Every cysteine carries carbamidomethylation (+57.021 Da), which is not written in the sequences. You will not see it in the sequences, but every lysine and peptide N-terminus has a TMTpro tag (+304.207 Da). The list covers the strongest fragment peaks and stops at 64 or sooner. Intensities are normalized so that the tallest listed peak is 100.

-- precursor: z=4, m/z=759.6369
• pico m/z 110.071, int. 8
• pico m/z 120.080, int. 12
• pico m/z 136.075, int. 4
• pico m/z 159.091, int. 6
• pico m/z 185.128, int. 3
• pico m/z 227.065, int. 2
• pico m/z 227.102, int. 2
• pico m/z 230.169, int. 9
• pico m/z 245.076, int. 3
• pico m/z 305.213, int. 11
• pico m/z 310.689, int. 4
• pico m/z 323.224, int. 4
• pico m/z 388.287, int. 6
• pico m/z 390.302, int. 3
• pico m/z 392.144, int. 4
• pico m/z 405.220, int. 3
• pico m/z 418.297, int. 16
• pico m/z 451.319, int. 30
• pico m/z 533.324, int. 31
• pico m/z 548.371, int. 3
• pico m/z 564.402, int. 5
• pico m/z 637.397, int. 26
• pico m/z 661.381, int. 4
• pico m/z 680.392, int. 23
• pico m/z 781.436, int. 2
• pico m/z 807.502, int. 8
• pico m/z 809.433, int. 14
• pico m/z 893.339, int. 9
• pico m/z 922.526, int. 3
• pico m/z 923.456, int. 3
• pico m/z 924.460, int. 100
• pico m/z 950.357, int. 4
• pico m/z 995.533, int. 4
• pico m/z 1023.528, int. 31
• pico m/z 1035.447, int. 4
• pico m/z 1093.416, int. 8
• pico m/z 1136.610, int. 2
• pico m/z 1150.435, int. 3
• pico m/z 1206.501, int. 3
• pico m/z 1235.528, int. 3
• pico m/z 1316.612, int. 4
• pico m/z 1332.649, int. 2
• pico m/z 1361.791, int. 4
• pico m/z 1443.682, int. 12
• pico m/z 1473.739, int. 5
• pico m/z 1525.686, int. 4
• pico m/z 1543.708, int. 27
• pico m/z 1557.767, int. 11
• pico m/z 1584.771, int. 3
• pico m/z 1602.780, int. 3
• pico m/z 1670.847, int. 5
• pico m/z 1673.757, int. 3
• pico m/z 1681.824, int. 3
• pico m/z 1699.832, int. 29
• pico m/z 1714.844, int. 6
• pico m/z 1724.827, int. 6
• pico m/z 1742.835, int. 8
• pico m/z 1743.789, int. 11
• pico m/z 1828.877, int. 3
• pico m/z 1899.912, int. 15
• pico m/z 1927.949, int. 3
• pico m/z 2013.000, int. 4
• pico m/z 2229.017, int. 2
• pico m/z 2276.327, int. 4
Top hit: IDFEDVIAEPEGTHSFDGIWK plus a sodium ion in place of a proton (+21.982 Da), site not determined
Confidence: 90%
Not ruled out: none found
Protein: Caveolin-1 (Cav1, P49817); Taxon: Mus musculus
Peak assignments:
- b5, 924.46
- b2, 533.32
- b6, 1023.53
- y1, 451.32
- y12, 1699.83
- y2, 637.40
- b3, 680.39
- b1, 418.30
- y14, 1899.91
- b4, 809.43
- imm. F, 120.08
- cleaved tag, 305.21
- imm. H, 110.07
- b13, 1742.84
- y4, 807.50
- a13, 1714.84
- b13-H2O, 1724.83
- imm. W, 159.09
- y15, 2013.00
- internal-DFE, 392.14
- y2-NH3++, 310.69
- a6, 995.53
- y5, 922.53
- y13, 1828.88
- y12-H2O, 1681.82
- y11, 1602.78
- internal-IA, 185.13
- internal-ED, 245.08
- a1, 390.30
- b11, 1584.77
- a4, 781.44
- internal-EP, 227.10
- b17, 2229.02
- b7, 1136.61
- internal-ED-H2O, 227.07

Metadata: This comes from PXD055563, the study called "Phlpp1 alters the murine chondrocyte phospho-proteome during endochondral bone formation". Species sampled: Mus musculus. Recorded for this sample: material: chondrocytes; extract: total protein (unenriched); fraction: 11. The proteins underwent trypsin digestion. Data were collected on Orbitrap Fusion Lumos.